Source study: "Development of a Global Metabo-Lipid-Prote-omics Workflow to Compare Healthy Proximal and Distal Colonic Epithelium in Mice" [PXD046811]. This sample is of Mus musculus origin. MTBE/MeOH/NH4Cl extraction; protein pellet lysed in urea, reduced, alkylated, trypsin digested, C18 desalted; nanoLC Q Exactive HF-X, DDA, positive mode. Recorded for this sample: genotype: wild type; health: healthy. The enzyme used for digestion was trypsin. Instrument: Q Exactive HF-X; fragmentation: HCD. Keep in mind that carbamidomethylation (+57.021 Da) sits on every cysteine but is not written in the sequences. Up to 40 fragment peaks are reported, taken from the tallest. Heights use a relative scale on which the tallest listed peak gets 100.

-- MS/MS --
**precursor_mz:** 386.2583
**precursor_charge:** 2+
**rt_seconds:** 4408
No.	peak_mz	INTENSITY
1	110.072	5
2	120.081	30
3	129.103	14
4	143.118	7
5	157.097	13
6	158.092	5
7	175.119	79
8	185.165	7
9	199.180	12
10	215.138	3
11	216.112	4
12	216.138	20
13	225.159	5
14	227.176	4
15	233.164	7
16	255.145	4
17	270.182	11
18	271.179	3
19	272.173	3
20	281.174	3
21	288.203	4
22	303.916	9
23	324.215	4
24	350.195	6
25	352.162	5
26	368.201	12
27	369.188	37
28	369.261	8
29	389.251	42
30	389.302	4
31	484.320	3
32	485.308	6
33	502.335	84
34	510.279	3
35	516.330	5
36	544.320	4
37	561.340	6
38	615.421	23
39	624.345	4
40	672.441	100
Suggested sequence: VGILTLR
Conf.: firm
Mass error: +0.8 ppm; Explained intensity: 66%; Protein match: THO complex subunit 5 homolog (Thoc5, Q8BKT7); Location: 425-431; Precursor neutral mass: 770.502 Da
Peak annotations:
129.103  a2
157.097  b2
158.092  y1-NH3
175.119  y1
199.180  internal-IL-CO
215.138  internal-LT
227.176  internal-IL
270.182  b3
271.179  y2-NH3
288.203  y2
389.251  y3
485.308  y4-NH3
502.335  y4
615.421  y5
672.441  y6